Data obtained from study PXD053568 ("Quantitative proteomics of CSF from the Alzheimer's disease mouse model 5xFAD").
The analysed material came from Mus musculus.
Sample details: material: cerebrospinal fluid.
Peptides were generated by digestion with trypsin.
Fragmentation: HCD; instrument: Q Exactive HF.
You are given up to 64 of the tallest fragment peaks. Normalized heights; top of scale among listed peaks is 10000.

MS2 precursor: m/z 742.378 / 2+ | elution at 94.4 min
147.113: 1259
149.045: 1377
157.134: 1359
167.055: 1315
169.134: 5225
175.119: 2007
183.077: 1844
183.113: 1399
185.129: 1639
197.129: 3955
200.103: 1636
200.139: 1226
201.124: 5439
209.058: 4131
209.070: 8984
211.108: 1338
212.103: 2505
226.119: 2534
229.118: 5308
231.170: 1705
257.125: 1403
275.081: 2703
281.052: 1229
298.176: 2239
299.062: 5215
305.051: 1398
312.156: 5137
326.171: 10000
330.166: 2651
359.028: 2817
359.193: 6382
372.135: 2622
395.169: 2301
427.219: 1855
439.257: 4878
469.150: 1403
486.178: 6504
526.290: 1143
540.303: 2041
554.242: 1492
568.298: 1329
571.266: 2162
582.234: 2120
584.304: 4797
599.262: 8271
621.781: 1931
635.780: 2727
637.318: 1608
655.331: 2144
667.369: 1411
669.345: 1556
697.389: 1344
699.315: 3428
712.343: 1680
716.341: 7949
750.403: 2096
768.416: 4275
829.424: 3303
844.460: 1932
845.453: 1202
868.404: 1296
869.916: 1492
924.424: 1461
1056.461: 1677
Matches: {"EVTPVELPNC[Carbamidomethyl]NLV": "99%"}
Calculated mass: 1482.7388 Da; Explained intensity: 45%; Bonds covered: 7 of 12; Protein match: Serum paraoxonase/arylesterase 1 (Pon1, P52430); Protein positions: 33-45; Species: Mus musculus; Neutral mass: 1482.741 Da; Order taken from the database: E1-V2, P8-N11, L12-V13
Assigned peaks:
ion	m/z
a2	201.124
b2-18	211.108
b2	229.118
y2	231.170
int(VTP)	298.176
b3-18	312.156
int(PVE)	326.171
b3	330.166
int(PNC[Carbamidomethyl])	372.135
b4	427.219
int(PVEL)	439.257
int(PNC[Carbamidomethyl]N)	486.178
b5	526.290
int(PNC[Carbamidomethyl]NL)	599.262
b6-18	637.318
b6	655.331
y6-17	699.315
y6	716.341
b7-18	750.403
b7	768.416
y7	829.424